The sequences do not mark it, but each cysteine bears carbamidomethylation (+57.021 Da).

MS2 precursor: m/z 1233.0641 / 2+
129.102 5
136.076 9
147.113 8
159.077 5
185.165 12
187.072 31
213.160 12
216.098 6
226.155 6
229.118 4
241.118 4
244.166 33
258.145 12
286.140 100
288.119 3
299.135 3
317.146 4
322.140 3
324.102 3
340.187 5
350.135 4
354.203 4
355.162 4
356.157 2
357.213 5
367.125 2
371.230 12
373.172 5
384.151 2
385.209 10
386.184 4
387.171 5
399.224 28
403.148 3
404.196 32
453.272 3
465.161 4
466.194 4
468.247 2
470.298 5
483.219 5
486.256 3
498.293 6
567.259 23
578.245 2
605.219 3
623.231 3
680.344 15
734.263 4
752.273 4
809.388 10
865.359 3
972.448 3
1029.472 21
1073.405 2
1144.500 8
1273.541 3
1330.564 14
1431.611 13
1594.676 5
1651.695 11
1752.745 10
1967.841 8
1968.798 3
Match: GEVIVSQTGYTGEDGYEIYCPK (99%)
Mods: only the fixed ones; Formula: C108H161N25O39S; Monoisotopic mass: 2464.1104 Da; Share of listed intensity explained: 85%; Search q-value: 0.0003; Protein: aminomethyltransferase (gcvT, Q73M82); Position in protein: 178-199; Measured neutral mass: 2464.114 Da; Order not fixed by the main ion series: G1-E2, S6-Q7
Identified fragments:
147.113  y1
244.166  y2
404.196  y3
567.259  y4
680.344  y5
809.388  y6
972.448  y7
1029.472  y8
1144.500  y9
1273.541  y10
1330.564  y11
1431.611  y12
1594.676  y13
1651.695  y14
1752.745  y15
1967.841  y17
187.072  b2
286.140  b3
399.224  b4
498.293  b5
129.102  y1-18
226.155  y2-18
386.184  y3-18
387.171  y3-17
159.077  a2
258.145  a3
371.230  a4
470.298  a5
185.165  int(VI-28)
213.160  int(VI)
216.098  int(SQ)
229.118  int(EV)
288.119  int(TGE)
299.135  int(SQT-18)
317.146  int(SQT)
322.140  int(TGY)
324.102  int(YC)
350.135  int(GYE)
403.148  int(TGED)
465.161  int(EDGY)
136.076  imm. Y

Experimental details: The sample analysed here came from Treponema denticola ATCC 35405. Proteolysis: trypsin. Fragmentation was carried out by HCD, with Q Exactive as the instrument.